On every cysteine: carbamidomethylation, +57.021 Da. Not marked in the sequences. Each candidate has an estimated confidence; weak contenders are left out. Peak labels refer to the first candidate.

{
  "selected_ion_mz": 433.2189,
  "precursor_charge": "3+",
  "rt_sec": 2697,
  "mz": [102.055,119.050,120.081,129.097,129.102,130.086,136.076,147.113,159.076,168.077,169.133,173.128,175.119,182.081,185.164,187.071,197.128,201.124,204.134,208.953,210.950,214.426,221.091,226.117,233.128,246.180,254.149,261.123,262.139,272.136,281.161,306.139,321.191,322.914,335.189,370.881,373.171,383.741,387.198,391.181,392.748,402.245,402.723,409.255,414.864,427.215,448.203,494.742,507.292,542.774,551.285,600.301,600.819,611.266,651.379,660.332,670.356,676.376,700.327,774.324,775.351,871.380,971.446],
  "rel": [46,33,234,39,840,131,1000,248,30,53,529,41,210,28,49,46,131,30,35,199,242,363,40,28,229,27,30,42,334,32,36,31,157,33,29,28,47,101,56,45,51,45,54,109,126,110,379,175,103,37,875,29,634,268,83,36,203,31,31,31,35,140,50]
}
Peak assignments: imm Y (136.076) | y(1)-H2O (129.102) | y(4) (448.203) | y(2) (262.139) | y(5) (611.266) | y(1) (147.113) | b(6)-NH3 (670.356) | y(7) (871.380) | y(1)-NH3 (130.086) | prec-H2O 3+ (427.215) | b(4)-H2O (409.255) | b(5)-NH3 (507.292) | b(2)-H2O (168.077) | y(3)-H2O (373.171) | imm E (102.055) | y(3) (391.181) | b(3)-H2O (281.161) | y(5) 2+ (306.139) | y(6) (774.324) | b(5)-NH3 2+ (254.149) | b(6)-H2O 2+ (335.189)
Assignment: QGLKPYYGEDK, probability 0.99
Formula: C59H88N14O19
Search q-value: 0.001
Protein: Glutamate synthase [NADPH] small chain (NAMH_1054, B9L9Z5)
Location: 141-151
Precursor neutral mass: 1296.635 Da

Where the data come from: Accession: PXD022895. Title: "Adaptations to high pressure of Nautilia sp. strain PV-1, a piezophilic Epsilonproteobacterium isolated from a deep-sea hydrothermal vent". Source organism: Nautilia sp. PV-1. Conditions of this sample: strain: PV-1; material: cells; genome: NZ_CP026530. The digesting enzyme was trypsin. The instrument in this experiment was Q Exactive HF.